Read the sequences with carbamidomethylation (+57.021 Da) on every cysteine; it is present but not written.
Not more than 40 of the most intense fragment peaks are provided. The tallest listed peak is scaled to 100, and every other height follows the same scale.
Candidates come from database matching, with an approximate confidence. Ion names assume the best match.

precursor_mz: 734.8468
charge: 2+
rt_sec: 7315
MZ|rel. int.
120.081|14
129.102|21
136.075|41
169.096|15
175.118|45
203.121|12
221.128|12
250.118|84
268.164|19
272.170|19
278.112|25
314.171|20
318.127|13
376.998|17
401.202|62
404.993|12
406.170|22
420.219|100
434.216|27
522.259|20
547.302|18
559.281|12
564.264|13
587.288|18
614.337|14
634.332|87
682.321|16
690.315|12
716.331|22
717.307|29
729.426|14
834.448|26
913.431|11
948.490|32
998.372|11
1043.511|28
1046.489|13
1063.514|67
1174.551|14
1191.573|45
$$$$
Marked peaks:
| m/z | ion |
|---|---|
| 175.118 | y1 +R |
| 434.216 | y3 +CV |
| 547.302 | y4 +L |
| 634.332 | y5 +S |
| 834.448 | y7 +TV |
| 948.490 | y8 +N |
| 1063.514 | y9 +D |
| 1191.573 | y10 +Q |
| 278.112 | b2 +NY |
| 406.170 | b3 +Q |
| 1046.489 | y9-NH3 |
| 1174.551 | y10-NH3 |
| 587.288 | y10-H2O^2 |
| 250.118 | a2 |
| 136.075 | Imm-Y |
Putative peptide: NYQDNTVSLCVR
Estimated confidence: firm
Alternatives: none close
Mods: only the fixed ones; Error: +1.0 ppm; Share of listed intensity explained: 51%; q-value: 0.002; Precursor neutral mass: 1467.679 Da

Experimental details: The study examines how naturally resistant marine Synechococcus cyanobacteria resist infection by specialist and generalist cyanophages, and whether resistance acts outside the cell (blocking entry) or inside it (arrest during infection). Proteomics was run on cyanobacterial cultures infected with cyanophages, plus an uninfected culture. Recorded for this sample: organism: Synechococcus; treatment: cyanophage infection. Proteins were digested with trypsin. Note that the data were acquired on Q Exactive with HCD fragmentation.